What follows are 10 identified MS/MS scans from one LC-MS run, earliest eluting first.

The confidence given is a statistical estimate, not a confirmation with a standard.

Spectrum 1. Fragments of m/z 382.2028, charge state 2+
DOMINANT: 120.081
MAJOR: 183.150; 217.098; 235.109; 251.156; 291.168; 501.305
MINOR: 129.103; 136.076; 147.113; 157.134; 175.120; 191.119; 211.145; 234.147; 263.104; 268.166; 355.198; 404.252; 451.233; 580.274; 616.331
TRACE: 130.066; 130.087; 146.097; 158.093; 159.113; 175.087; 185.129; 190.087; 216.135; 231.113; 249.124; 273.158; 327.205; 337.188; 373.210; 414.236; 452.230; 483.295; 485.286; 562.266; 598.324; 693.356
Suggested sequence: FDPIGSK
Match probability: 0.98
Explained peaks: immonium F at 120.081 | y_1-H2O at 129.103 | y_1-NH3 at 130.087 | y_1 at 147.113 | int PI-CO at 183.150 | int PI at 211.145 | y_2-H2O at 216.135 | y_2 at 234.147 | a_2 at 235.109 | y_5 2+ at 251.156 | b_2 at 263.104 | int PIG at 268.166 | y_3-H2O at 273.158 | y_3 at 291.168 | int PIGS at 355.198 | y_4 at 404.252 | y_5-H2O at 483.295 | y_5 at 501.305 | y_6-H2O at 598.324 | y_6 at 616.331

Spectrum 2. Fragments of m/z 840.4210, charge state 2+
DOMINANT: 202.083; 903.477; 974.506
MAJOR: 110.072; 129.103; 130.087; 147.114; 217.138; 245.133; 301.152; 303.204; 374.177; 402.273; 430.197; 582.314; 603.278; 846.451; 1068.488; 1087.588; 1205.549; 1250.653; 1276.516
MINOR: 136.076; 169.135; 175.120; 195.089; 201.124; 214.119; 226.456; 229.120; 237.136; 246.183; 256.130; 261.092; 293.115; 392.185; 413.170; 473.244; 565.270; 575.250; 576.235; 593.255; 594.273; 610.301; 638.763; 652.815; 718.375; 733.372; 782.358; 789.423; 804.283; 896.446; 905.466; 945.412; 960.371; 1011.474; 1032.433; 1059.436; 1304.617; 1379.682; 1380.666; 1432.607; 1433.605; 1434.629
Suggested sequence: SNVEYIAGGATQNSIR
Match probability: 0.99
Explained peaks: immonium Y at 136.076 | y_1 at 175.120 | b_2 at 202.083 | b_3 at 301.152 | int VEY at 392.185 | b_4-NH3 at 413.170 | b_4 at 430.197 | b_5-H2O at 575.250 | b_5-NH3 at 576.235 | b_5 at 593.255 | y_7 at 789.423 | y_8 at 846.451 | y_9 at 903.477 | y_10 at 974.506 | y_11 at 1087.588 | y_12 at 1250.653 | y_13 at 1379.682
Probably co-isolated: LMEVHGDYSEDVGVK/2 at m/z 839.39, with y_1 at 147.114 | b_2 at 245.133 | y_2 at 246.183 | y_3 at 303.204 | b_3 at 374.177 | y_4 at 402.273 | b_4 at 473.244 | b_5 at 610.301 | y_7 at 733.372 | b_7 at 782.358 | y_8 at 896.446 | b_8 at 945.412 | y_9 at 1011.474 | y_10 at 1068.488 | y_11 at 1205.549 | b_11 at 1276.516 | y_12 at 1304.617 | b_13 at 1432.607

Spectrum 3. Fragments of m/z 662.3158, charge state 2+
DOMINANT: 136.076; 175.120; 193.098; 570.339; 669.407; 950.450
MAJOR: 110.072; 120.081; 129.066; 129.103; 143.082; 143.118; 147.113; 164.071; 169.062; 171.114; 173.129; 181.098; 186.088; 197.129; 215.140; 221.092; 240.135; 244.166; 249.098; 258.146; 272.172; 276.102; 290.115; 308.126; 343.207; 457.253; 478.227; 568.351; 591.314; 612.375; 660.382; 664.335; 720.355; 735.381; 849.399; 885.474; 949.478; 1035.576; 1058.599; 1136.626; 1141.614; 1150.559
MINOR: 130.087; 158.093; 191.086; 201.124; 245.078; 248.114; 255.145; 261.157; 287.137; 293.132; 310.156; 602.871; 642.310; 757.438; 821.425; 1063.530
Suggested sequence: GYSMGTDPTGLPK
Match probability: 0.99
Explained peaks: y_1-H2O at 129.103 | y_1-NH3 at 130.087 | immonium Y at 136.076 | y_1 at 147.113 | a_2 at 193.098 | b_2 at 221.092 | y_2 at 244.166 | b_3-H2O at 290.115 | b_3 at 308.126 | y_6 at 612.375 | y_9 at 885.474
Probably co-isolated: VASLTEELSSER/2 at m/z 660.84, with b_2 at 171.114 | y_1 at 175.120 | b_3 at 258.146 | y_4 at 478.227 | y_5 at 591.314 | y_6 at 720.355 | y_7 at 849.399 | y_8 at 950.450 | y_9 at 1063.530 | y_10 at 1150.559

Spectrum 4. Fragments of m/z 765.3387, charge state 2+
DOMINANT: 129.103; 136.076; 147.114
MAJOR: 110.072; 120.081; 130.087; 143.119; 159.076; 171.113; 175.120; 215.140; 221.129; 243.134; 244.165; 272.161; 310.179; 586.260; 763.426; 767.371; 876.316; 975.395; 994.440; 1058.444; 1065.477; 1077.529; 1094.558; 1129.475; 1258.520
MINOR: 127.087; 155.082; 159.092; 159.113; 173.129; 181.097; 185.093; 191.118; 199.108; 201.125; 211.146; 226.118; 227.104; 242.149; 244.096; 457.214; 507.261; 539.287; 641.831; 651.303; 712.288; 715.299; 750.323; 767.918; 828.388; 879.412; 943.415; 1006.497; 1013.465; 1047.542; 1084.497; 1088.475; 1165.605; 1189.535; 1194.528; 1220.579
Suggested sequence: TGLEADDLEEM(ox)YK
Match probability: 0.99
Explained peaks: y_1-H2O at 129.103 | y_1-NH3 at 130.087 | immonium Y at 136.076 | y_1 at 147.114 | b_2 at 159.076 | a_3 at 244.165 | b_3 at 272.161 | y_2 at 310.179 | y_3 at 457.214 | y_4 at 586.260 | y_5-CH4SO at 651.303 | y_5 at 715.299 | y_6 at 828.388 | y_7-CH4SO at 879.412 | y_7 at 943.415 | y_8-CH4SO at 994.440 | y_8 at 1058.444 | y_9-CH4SO at 1065.477 | y_9 at 1129.475 | y_10-CH4SO at 1194.528 | y_10 at 1258.520

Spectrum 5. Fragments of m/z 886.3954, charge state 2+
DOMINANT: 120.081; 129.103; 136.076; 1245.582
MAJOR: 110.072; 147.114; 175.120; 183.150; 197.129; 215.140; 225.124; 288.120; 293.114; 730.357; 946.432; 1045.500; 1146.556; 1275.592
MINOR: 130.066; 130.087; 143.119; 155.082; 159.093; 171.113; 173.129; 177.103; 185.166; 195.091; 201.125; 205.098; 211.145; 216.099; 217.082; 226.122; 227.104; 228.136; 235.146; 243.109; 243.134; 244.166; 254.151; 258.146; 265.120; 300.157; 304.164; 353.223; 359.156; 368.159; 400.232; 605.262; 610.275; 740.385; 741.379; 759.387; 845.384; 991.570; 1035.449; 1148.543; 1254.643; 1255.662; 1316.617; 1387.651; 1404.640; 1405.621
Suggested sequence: GFYEETVTDSTGFYR
Match probability: 0.99
Explained peaks: immonium F at 120.081 | immonium Y at 136.076 | y_1 at 175.120 | a_2 at 177.103 | b_2 at 205.098 | b_3 at 368.159 | y_6 at 730.357 | y_7 at 845.384 | y_8 at 946.432 | y_9 at 1045.500 | y_10 at 1146.556 | y_11 at 1275.592 | y_12 at 1404.640

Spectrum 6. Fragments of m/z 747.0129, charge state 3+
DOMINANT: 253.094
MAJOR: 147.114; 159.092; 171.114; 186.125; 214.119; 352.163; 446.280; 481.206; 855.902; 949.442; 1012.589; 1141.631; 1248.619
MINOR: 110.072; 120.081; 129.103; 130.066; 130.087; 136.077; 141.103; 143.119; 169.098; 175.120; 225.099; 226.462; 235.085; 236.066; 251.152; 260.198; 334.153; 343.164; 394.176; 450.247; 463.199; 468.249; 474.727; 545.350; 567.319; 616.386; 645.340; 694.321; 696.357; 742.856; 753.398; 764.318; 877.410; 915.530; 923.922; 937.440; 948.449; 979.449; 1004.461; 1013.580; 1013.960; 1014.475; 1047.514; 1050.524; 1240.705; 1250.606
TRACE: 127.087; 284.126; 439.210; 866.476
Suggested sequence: NVEWPEQFPFRDEDFQR
Match probability: 0.90
Explained peaks: immonium F at 120.081 | immonium W at 159.092 | y_1 at 175.120 | a_2 at 186.125 | b_2 at 214.119 | b_3 at 343.164 | y_3 at 450.247 | y_5 at 694.321 | y_11 2+ at 742.856 | y_13 2+ at 855.902 | y_15-H2O 2+ at 1004.461

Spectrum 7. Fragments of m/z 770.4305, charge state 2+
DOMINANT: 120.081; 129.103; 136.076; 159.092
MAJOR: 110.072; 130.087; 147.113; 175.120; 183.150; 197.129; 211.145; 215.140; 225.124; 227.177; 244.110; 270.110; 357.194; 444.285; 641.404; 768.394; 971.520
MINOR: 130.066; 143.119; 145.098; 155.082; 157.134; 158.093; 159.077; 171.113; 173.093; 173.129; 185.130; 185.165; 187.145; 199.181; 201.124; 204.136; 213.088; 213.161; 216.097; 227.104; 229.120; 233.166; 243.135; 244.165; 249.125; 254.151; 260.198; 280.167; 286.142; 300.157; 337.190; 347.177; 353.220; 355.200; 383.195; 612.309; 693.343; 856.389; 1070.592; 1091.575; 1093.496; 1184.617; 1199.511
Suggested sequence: LGWLVTNDPNGILK
Match probability: 0.99
Explained peaks: y_1-H2O at 129.103 | y_1-NH3 at 130.087 | a_2 at 143.119 | y_1 at 147.113 | immonium W at 159.092 | b_2 at 171.113 | y_2 at 260.198 | b_3 at 357.194 | y_6 at 641.404 | y_9 at 971.520 | y_10 at 1070.592

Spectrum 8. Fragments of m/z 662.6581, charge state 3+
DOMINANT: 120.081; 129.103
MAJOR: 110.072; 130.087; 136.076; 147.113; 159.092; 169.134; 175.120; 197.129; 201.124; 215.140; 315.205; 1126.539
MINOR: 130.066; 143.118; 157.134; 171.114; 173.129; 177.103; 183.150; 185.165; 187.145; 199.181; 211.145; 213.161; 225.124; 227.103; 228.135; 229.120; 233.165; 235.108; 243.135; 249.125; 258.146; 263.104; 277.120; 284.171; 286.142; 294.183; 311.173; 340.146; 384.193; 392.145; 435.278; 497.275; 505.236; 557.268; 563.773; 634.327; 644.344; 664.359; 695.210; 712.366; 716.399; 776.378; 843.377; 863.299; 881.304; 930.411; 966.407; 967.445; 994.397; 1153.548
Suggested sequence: ELDFELLPVNMQTGDHK
Match probability: 0.90
Explained peaks: immonium H at 110.072 | immonium F at 120.081 | y_1-H2O at 129.103 | y_1-NH3 at 130.087 | y_1 at 147.113 | a_2 at 215.140 | b_2-H2O at 225.124 | b_2 at 243.135 | y_2 at 284.171 | int PVN at 311.173 | b_3-H2O at 340.146 | int DFE at 392.145 | b_4 at 505.236 | y_5 at 557.268 | y_10 2+ at 563.773 | y_8 at 930.411 | y_10 at 1126.539

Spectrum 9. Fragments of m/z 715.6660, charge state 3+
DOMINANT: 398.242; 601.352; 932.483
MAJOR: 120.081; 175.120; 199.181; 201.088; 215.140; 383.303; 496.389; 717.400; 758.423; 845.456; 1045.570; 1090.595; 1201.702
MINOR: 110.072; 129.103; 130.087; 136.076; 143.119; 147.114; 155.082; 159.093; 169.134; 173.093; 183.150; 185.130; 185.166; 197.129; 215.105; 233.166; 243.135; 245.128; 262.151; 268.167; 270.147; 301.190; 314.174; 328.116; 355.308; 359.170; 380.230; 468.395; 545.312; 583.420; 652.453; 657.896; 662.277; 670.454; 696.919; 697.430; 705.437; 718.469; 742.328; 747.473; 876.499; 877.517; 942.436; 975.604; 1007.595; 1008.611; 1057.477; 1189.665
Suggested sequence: QAFDEAIAELDSLSEESYK
Match probability: 0.90
Explained peaks: immonium F at 120.081 | y_1-H2O at 129.103 | y_1-NH3 at 130.087 | immonium Y at 136.076 | y_1 at 147.114 | b_6 at 662.277 | y_6 at 742.328 | y_8 at 942.436 | y_9 at 1057.477

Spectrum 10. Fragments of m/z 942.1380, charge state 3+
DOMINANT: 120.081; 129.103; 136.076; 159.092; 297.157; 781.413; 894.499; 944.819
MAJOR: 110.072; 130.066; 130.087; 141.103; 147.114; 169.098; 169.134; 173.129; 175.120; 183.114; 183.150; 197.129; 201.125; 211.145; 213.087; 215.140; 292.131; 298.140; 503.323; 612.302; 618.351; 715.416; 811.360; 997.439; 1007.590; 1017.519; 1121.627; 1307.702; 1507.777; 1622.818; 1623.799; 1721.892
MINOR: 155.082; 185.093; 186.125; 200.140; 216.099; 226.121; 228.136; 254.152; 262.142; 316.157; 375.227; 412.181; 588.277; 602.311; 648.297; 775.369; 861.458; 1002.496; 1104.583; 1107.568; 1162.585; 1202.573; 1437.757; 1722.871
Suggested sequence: LSDPAQYQSIVDAEWNIIYDKLDK
Match probability: 0.99
Explained peaks: y_1-H2O at 129.103 | y_1-NH3 at 130.087 | immonium Y at 136.076 | int PA-CO at 141.103 | y_1 at 147.114 | immonium W at 159.092 | int PA at 169.098 | a_2 at 173.129 | b_2-H2O at 183.114 | int DP-CO at 185.093 | int NI-CO at 200.140 | b_2 at 201.125 | int DP at 213.087 | int QS at 216.099 | int NI at 228.136 | y_2 at 262.142 | int QY at 292.131 | int PAQ at 297.157 | b_3-H2O at 298.140 | y_3 at 375.227 | y_4 at 503.323 | b_6 at 612.302 | y_5 at 618.351 | b_7 at 775.369 | y_6 at 781.413 | y_7 at 894.499 | y_8 at 1007.590 | y_9 at 1121.627 | y_19-NH3 2+ at 1162.585 | y_10 at 1307.702 | y_12 at 1507.777 | y_13 at 1622.818 | y_14 at 1721.892

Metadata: The digestion used trypsin. The data were collected using HCD fragmentation.